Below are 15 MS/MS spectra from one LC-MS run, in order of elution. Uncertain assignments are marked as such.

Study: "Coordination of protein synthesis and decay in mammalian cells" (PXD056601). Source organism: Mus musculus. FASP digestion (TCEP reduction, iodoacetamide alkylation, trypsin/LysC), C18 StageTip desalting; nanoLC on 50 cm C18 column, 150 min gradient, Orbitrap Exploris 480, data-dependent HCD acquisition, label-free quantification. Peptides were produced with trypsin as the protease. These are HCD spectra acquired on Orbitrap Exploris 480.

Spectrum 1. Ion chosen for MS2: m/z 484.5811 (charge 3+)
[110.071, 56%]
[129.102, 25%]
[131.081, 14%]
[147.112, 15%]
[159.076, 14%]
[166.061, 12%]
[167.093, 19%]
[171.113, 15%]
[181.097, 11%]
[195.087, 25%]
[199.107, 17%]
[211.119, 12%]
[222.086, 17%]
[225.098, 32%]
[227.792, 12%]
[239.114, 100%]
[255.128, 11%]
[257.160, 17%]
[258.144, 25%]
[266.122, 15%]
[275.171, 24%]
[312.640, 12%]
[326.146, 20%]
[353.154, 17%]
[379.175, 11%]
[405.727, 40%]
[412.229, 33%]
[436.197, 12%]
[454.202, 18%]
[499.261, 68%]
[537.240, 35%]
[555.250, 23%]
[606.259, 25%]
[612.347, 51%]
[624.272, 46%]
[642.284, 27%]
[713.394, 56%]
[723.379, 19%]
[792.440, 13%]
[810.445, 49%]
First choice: THSAGTSPTISHQK
Confidence in the match: confident, 99%
Fragment ions: {"239.114": "b2", "499.261": "y4", "110.071": "immonium H", "713.394": "y6", "612.347": "y5", "810.445": "y7", "624.272": "b7-H2O", "405.727": "y7++", "537.240": "b6-H2O", "412.229": "y3", "225.098": "HS internal", "642.284": "b7", "258.144": "y2-NH3", "129.102": "y1-H2O", "275.171": "y2", "555.250": "b6", "326.146": "b3", "454.202": "b5", "353.154": "SHQ internal", "257.160": "y2-H2O", "199.107": "PT internal", "171.113": "PT-CO internal", "266.122": "HQ internal", "147.112": "y1", "159.076": "SA internal", "131.081": "SA-CO internal", "792.440": "y7-H2O", "211.119": "a2", "436.197": "b5-H2O", "312.640": "b7-H2O++", "181.097": "PT-H2O internal", "379.175": "b4-H2O"}

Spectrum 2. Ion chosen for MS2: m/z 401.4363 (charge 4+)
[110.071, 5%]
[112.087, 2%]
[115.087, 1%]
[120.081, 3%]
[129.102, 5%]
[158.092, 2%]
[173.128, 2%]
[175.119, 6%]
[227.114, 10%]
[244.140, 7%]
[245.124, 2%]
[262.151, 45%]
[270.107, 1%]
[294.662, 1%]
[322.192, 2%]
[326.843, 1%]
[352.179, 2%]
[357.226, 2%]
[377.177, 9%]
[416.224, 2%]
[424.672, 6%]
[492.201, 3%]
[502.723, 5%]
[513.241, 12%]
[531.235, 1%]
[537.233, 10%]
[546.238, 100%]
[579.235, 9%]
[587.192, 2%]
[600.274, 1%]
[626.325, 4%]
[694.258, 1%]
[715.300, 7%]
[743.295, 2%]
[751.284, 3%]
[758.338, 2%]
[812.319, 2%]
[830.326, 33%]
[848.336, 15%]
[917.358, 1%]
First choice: DEHQDFKDEQRR
Confidence in the match: fairly confident, 90%
Fragment ions: {"175.119": "y1", "110.071": "immonium H", "120.081": "immonium F", "416.224": "y6++", "158.092": "y1-NH3", "352.179": "y5++", "112.087": "immonium R-NH3", "326.843": "y7+++", "294.662": "y4++"}
Probably co-isolated: ISRPGDSDDSR, 3+, precursor 402.19. Ions: y2 262.151, b3 357.226, y3 377.177, y4 492.201, y5 579.235, b6 626.325, y6 694.258, y7 751.284, y8 848.336

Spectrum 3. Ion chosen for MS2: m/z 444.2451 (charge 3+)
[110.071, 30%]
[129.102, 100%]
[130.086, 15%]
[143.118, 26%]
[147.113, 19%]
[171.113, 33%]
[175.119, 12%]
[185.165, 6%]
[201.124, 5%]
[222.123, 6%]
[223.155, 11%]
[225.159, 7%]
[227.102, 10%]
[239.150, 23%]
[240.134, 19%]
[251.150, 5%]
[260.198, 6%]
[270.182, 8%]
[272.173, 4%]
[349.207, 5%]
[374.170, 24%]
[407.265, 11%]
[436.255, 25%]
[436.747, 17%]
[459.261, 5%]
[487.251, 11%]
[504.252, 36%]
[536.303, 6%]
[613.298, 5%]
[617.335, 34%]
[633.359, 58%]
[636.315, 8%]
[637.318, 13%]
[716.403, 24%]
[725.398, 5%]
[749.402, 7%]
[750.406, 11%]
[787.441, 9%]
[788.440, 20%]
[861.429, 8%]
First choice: LKVEGLDKDGEK
Confidence in the match: tentative, 60%
Fragment ions: {"129.102": "y1-H2O", "147.113": "y1", "130.086": "y1-NH3", "861.429": "y8", "225.159": "b2-NH3"}
Probably co-isolated: VAVLSQNR, 2+, precursor 443.76. Ions: b2 171.113, y1 175.119, b3 270.182, y4 504.252, y5 617.335, y6 716.403, y7 787.441

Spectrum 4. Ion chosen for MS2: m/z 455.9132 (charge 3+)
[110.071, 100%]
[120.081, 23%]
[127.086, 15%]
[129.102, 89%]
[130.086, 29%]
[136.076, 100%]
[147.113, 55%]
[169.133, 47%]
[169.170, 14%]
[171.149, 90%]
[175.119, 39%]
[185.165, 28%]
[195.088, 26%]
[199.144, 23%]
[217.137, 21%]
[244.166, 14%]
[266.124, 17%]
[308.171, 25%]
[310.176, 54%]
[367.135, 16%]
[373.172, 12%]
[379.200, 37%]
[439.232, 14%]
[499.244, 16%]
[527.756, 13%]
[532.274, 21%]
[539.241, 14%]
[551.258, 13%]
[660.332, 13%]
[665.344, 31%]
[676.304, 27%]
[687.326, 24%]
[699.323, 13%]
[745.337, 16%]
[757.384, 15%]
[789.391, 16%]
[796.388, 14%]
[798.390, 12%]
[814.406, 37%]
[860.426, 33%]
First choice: VVIGHAIHNDYK
Confidence in the match: confident, 99%
Fragment ions: {"110.071": "immonium H", "136.076": "immonium Y", "171.149": "a2", "129.102": "y1-H2O", "147.113": "y1", "310.176": "y2", "860.426": "y7", "130.086": "y1-NH3", "676.304": "y5", "195.088": "GH internal", "308.171": "IGH internal", "199.144": "b2", "266.124": "GHA internal", "499.244": "y8++", "367.135": "HND internal", "789.391": "y6", "539.241": "y4", "527.756": "y9++"}

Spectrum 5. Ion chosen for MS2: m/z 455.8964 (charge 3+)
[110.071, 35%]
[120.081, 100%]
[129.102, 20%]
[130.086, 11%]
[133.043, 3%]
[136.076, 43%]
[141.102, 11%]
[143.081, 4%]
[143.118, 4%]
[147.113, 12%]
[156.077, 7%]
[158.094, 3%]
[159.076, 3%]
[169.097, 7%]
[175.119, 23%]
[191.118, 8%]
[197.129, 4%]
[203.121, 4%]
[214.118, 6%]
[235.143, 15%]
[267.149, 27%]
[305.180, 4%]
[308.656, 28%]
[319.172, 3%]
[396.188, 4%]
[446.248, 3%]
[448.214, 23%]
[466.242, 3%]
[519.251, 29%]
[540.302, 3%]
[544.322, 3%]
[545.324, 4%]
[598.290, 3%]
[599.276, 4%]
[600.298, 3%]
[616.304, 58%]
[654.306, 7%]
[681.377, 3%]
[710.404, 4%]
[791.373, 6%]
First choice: YVGGVVHSFDGTK
Confidence in the match: fairly confident, 90%
Fragment ions: {"120.081": "immonium F", "136.076": "immonium Y", "110.071": "immonium H", "129.102": "y1-H2O", "235.143": "a2", "147.113": "y1", "130.086": "y1-NH3", "654.306": "y6", "214.118": "VGG internal", "791.373": "y7", "396.188": "y7++", "305.180": "y3", "159.076": "GT internal"}

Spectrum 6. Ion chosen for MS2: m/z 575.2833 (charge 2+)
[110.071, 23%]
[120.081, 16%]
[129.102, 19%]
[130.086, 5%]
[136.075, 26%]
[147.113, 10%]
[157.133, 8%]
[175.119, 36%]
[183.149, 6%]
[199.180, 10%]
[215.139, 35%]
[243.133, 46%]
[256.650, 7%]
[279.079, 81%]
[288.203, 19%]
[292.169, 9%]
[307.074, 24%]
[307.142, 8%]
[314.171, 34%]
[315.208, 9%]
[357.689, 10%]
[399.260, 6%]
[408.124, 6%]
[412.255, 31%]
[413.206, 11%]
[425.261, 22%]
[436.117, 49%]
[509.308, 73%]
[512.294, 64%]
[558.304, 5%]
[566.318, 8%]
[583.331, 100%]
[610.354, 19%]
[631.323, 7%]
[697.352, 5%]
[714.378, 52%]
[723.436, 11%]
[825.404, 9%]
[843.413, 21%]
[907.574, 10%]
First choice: LEEFPNIC(cam)K
Confidence in the match: confident, 99%
Fragment ions: {"243.133": "b2", "215.139": "a2", "129.102": "y1-H2O", "120.081": "immonium F", "147.113": "y1", "307.142": "y2", "631.323": "y5", "130.086": "y1-NH3"}
Probably co-isolated: LEAIITPPPAK, 2+, precursor 575.35. Ions: b3 314.171, y4 412.255, y5 509.308, y6 610.354, y7 723.436

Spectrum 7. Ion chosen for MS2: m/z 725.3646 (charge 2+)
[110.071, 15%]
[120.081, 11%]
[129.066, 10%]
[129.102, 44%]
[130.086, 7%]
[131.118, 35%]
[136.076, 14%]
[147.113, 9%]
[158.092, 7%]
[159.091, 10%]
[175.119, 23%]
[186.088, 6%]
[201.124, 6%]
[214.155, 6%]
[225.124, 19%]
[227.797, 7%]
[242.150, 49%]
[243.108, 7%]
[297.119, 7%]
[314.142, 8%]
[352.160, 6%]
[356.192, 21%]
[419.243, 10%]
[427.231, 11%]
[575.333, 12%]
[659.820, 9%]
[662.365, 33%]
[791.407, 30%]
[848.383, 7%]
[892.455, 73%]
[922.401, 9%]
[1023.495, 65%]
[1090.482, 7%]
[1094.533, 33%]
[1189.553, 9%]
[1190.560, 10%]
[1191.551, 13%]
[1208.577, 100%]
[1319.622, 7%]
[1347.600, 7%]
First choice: LQNAMTESGVMLR
Confidence in the match: confident, 99%
Fragment ions: {"1208.577": "y11", "892.455": "y8", "1023.495": "y9", "242.150": "b2", "1094.533": "y10", "662.365": "y6", "791.407": "y7", "175.119": "y1", "356.192": "b3", "225.124": "b2-NH3", "1191.551": "y11-NH3", "575.333": "y5", "427.231": "b4", "419.243": "y3", "1190.560": "y11-H2O", "659.820": "y12-H2O++", "158.092": "y1-NH3", "243.108": "QN internal", "214.155": "a2", "186.088": "NA internal"}

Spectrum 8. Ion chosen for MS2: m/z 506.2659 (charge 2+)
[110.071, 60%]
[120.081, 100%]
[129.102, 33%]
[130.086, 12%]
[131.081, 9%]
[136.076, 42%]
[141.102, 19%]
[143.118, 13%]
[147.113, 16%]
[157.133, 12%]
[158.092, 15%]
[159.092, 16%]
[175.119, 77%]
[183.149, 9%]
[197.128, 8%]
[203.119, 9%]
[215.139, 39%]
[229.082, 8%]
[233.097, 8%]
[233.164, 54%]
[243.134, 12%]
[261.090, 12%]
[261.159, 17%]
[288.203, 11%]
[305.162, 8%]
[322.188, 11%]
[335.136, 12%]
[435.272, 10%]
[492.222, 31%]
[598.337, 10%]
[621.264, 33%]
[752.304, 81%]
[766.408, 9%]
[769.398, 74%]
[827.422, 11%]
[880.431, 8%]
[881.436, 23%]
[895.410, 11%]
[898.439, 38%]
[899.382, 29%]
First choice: LEGNYLFR
Confidence in the match: confident, 99%
Fragment ions: {"120.081": "immonium F", "175.119": "y1", "769.398": "y6", "233.164": "LF-CO internal", "136.076": "immonium Y", "215.139": "a2", "898.439": "y7", "261.159": "LF internal", "158.092": "y1-NH3", "335.136": "GNY internal", "243.134": "b2", "322.188": "y2", "598.337": "y4", "435.272": "y3", "880.431": "y7-H2O", "305.162": "y2-NH3"}

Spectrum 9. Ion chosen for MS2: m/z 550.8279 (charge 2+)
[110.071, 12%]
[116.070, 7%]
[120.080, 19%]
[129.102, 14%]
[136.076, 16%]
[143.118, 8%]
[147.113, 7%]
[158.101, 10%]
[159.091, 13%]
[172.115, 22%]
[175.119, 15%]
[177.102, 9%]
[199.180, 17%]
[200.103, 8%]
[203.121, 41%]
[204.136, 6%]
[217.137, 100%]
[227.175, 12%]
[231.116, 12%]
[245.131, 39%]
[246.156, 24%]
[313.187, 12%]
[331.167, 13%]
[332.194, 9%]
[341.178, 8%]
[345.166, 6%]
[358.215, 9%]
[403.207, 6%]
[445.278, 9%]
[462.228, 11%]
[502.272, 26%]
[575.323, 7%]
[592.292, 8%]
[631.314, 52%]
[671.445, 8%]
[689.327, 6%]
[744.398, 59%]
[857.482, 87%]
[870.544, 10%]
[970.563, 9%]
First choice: MVAQLLIQGK
Confidence in the match: fairly confident, 90%
Fragment ions: {"203.121": "a2", "129.102": "y1-H2O", "231.116": "b2", "870.544": "y8", "445.278": "y4", "332.194": "y3", "671.445": "y6", "147.113": "y1", "204.136": "y2"}
Probably co-isolated: MILLEVNNR, 2+, precursor 551.31. Ions: y1 175.119, b2 245.131, b3 358.215, y3 403.207, y4 502.272, y5 631.314, y6 744.398, y7 857.482

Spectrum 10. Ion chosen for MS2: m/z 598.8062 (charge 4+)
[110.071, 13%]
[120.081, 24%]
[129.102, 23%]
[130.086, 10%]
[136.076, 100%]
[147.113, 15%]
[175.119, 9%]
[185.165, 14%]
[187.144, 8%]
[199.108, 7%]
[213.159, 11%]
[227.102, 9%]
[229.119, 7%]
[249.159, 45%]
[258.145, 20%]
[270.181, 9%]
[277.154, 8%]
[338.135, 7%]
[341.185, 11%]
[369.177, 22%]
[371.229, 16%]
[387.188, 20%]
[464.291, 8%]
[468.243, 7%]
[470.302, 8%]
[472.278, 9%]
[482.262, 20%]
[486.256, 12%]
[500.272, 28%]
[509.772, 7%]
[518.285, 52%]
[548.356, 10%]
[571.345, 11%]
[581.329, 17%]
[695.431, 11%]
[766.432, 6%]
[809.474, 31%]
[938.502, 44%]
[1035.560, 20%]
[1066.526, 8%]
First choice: YIVNGSHEANKLQDMLDGFIK
Confidence in the match: tentative, 60%
Fragment ions: {"136.076": "immonium Y", "249.159": "a2", "120.081": "immonium F", "129.102": "y1-H2O", "147.113": "y1", "110.071": "immonium H", "130.086": "y1-NH3", "464.291": "y4", "277.154": "b2", "1066.526": "y9"}

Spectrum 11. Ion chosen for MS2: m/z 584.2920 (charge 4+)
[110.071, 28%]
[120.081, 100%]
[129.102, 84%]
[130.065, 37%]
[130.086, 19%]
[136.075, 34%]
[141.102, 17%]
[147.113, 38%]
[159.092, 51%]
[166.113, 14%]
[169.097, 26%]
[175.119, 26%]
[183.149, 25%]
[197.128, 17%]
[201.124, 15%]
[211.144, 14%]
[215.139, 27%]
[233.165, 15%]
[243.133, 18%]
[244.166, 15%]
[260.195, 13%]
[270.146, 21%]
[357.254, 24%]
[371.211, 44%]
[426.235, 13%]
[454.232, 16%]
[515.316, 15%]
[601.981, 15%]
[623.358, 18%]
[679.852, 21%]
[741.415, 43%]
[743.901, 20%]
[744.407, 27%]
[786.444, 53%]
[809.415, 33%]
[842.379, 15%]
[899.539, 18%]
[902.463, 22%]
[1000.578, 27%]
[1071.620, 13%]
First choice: NSSELSVMKDDVLEILDDRR
Confidence in the match: fairly confident, 90%
Fragment ions: {"809.415": "y13++", "744.407": "y12++ M+1", "175.119": "y1", "902.463": "y15++", "679.852": "y11++", "743.901": "y12++", "601.981": "y15+++", "166.113": "y2++"}

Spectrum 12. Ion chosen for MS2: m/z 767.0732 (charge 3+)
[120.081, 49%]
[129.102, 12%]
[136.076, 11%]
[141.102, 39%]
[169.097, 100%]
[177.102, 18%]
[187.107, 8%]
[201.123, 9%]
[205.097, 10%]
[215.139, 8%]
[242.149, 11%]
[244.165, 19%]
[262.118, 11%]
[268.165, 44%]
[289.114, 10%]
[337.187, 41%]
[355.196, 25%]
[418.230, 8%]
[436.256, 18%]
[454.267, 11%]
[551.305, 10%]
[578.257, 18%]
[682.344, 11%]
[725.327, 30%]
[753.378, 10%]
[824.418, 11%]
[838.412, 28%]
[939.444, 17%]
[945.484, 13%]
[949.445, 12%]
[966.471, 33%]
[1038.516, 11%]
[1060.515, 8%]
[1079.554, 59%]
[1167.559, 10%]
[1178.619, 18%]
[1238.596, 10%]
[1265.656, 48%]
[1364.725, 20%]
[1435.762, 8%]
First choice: ELMVSVLGPLSIDPNMLNTQK
Confidence in the match: tentative, 60%
Fragment ions: {"945.484": "y8", "129.102": "y1-H2O", "215.139": "a2", "1060.515": "y9"}

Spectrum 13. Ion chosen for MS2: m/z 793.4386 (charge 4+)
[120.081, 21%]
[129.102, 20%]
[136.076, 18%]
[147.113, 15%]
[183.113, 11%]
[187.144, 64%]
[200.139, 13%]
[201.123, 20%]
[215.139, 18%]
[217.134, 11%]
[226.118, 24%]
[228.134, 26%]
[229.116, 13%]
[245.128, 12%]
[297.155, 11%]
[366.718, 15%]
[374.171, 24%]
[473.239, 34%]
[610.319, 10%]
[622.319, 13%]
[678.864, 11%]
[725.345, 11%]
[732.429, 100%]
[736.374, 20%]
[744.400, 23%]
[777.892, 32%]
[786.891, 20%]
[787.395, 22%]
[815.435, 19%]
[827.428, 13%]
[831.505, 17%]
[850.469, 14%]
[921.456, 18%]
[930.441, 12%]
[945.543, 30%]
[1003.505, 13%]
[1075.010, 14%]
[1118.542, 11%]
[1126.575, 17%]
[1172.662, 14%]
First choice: TLPQAEALDKVYQIDTVINLNVPFEVIK
Confidence in the match: tentative, 60%
Fragment ions: {"732.429": "y6", "187.144": "a2", "473.239": "VPFE internal", "945.543": "y8", "228.134": "IN internal", "374.171": "PFE internal", "226.118": "PQ internal", "120.081": "immonium F", "201.123": "TV internal", "129.102": "y1-H2O", "215.139": "b2", "136.076": "immonium Y", "366.718": "y6++", "147.113": "y1", "1172.662": "y10", "200.139": "IN-CO internal", "229.116": "LD internal", "622.319": "b6-H2O", "245.128": "PF internal", "297.155": "PQA internal", "183.113": "TV-H2O internal", "217.134": "PF-CO internal", "610.319": "PQAEAL internal"}

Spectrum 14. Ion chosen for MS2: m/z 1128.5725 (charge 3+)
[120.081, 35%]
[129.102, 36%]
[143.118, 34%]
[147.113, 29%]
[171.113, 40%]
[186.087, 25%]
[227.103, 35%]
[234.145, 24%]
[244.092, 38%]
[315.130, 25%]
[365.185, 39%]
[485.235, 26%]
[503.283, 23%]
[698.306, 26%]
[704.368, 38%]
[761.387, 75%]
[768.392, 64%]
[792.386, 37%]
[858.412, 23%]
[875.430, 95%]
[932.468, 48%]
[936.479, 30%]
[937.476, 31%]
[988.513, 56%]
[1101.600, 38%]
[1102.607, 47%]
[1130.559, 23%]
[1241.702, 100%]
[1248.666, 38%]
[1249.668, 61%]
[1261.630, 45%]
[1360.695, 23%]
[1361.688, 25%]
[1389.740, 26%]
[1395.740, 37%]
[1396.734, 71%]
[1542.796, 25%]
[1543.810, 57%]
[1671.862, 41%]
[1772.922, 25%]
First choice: KYSEFLPTMQSAQALVTQVDTLSNDIDQLK
Confidence in the match: tentative, 60%
Fragment ions: {"768.392": "b6", "932.468": "y8", "1261.630": "y11", "129.102": "y1-H2O", "120.081": "immonium F", "147.113": "y1", "1361.688": "y12 M+1", "1360.695": "y12", "503.283": "y4"}
Probably co-isolated: AVANETGAFFFLINGPEIMSK, 2+, precursor 1128.57. Ions: b2 171.113, y2 234.145, y3 365.185, b5 485.235, y6 704.368, y7 761.387, y8 875.430, y9 988.513, y10 1101.600, y11 1248.666, y12 1395.740, y13 1542.796

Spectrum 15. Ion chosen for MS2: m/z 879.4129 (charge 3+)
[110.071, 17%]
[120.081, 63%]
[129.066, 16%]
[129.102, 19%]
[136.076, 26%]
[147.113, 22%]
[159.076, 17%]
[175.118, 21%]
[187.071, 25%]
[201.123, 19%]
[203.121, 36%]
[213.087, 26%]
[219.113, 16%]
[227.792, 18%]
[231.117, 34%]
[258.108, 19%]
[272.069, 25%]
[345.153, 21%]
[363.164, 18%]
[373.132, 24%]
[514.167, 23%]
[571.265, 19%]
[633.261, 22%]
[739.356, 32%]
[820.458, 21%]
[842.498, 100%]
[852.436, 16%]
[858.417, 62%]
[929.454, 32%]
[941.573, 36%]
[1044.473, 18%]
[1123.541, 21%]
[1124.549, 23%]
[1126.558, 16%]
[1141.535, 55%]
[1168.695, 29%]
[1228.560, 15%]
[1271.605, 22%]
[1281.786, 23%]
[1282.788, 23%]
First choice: MVMPSWFDLMGLSPDAPEDEAGIK
Confidence in the match: fairly confident, 90%
Fragment ions: {"120.081": "immonium F", "858.417": "y8", "1141.535": "y11", "203.121": "a2", "231.117": "b2", "929.454": "y9", "373.132": "DEAG internal", "1124.549": "y11-H2O M+1", "633.261": "PSWFD internal", "147.113": "y1", "1123.541": "y11-H2O", "129.102": "y1-H2O", "571.265": "y11++", "258.108": "EAG internal", "1044.473": "y10", "1228.560": "y12"}